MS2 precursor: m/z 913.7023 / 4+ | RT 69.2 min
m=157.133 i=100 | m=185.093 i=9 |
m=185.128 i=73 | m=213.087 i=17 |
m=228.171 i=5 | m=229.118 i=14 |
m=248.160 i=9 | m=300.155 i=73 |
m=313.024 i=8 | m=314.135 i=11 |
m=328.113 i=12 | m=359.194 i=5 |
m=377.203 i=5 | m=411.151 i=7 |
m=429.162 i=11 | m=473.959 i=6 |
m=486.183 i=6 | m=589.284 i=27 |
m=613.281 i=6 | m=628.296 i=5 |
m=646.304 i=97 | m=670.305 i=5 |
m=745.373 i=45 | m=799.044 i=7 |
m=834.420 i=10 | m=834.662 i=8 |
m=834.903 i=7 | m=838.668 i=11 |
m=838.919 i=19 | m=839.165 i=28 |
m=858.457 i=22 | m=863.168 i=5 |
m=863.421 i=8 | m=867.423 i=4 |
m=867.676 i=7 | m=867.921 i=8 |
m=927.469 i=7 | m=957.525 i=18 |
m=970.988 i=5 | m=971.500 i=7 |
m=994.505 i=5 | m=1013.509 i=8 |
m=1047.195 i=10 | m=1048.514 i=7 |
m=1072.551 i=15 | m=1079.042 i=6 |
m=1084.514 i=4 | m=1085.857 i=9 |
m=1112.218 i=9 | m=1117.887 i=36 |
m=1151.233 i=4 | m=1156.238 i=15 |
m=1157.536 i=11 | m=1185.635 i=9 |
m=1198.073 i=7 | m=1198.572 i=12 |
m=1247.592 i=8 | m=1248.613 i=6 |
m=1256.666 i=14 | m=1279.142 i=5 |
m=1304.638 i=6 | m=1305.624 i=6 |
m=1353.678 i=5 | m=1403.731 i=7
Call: ALDPDTGPNTLHTYTLSPSEHFALDVIVGPDETK picked at isotope +1
Assignment confidence: 90%
Other contenders: n/a
Elemental formula: C162H248N40O56
Theoretical neutral mass: 3649.7788 Da
Intensity explained: 81%
Stretches of unproven order: A1-L2, P4-D5, P8-L16, P18-H21, P30-D31, T33-K34
Fragment annotation:
157.13 → a2
646.30 → y6
300.16 → b3
185.13 → b2
745.37 → y7
1117.89 → y31(3+)
839.17 → y31(4+) iso2
589.28 → y5
858.46 → y8
838.92 → y31(4+) iso1
957.53 → y9
213.09 → internal-DP
1072.55 → y10
229.12 → internal-LD
1256.67 → y12
1198.57 → b22(2+) iso1
328.11 → internal-DPD
314.14 → internal-PDT
429.16 → internal-DPDT
838.67 → y31(4+)
1047.20 → y29(3+)
248.16 → y2
185.09 → internal-SP
1185.64 → y11
1013.51 → y28(3+)
867.92 → y32(4+) iso2
927.47 → y17(2+)
1198.07 → b22(2+)
867.68 → y32(4+) iso1
799.04 → b22(3+)
1403.73 → y13
613.28 → b6
359.19 → y3-18
377.20 → y3
670.31 → b7
994.51 → y27(3+)
628.30 → y6-18
970.99 → y18(2+)
867.42 → y32(4+)

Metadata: The sample is from Homo sapiens. Digestion was done with trypsin. Fragmentation type: HCD.